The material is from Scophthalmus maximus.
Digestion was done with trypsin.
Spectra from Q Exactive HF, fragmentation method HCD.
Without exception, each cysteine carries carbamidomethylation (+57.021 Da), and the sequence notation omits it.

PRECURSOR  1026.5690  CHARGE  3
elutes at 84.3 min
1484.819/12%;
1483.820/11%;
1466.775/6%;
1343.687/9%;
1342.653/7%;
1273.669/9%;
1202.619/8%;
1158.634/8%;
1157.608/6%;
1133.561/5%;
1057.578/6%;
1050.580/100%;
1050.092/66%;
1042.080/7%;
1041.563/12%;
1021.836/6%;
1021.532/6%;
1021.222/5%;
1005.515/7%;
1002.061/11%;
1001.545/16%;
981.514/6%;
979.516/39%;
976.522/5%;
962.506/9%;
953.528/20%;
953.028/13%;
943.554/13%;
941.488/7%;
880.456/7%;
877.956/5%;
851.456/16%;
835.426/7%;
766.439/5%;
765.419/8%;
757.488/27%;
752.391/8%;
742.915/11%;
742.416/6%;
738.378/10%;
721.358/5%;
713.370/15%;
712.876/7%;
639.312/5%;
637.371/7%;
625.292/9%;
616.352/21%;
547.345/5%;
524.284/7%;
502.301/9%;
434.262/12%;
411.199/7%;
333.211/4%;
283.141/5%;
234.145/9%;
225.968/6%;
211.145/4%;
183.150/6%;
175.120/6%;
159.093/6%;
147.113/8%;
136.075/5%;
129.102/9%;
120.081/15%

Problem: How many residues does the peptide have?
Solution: Its length is 28 residues.

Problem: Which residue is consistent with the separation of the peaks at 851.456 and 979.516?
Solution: Between the peaks lies a gap of 128.060, matching glutamine (Q), for which the residue mass is 128.059.

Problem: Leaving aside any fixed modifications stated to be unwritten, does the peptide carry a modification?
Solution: None.

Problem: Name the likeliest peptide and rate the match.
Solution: VDPNAQLLQPPPPINPLDTNWPLLTVSK (prob. 0.90)

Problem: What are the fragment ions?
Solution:
ion	m/z
y1-H2O	129.102
y1	147.113
W immonium	159.093
int PI-CO	183.150
int PI	211.145
y2	234.145
int PNA	283.141
y3	333.211
int PNAQ	411.199
y4	434.262
int PPPPI	502.301
int PNAQL	524.284
y5	547.345
b6	625.292
int PNAQLL	637.371
b7-NH3	721.358
b7	738.378
y13++	742.416
y7	757.488
b8	851.456
y8	943.554
y17++	953.028
y17++ isotope	953.528
b9-NH3	962.506
b9	979.516
y18++	1001.545
y19-NH3++	1041.563
y19++	1050.092
y10	1158.634
y11	1273.669
y13-NH3	1466.775
y13	1483.820
y13 isotope	1484.819

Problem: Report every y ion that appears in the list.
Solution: y1, y2, y3, y4, y5, y7, y8, y10, y11, y13, y17, y18 and y19.

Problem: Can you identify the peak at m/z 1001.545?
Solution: You are looking at y18++ at m/z 1001.545, which corresponds to the last 18 residues (PPPINPLDTNWPLLTVSK), charge 2+.

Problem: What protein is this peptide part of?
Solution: Coatomer subunit alpha (F2P81_000299, A0A6A4TGF0), residues 788 to 815; number of other genes with the same peptide: 1.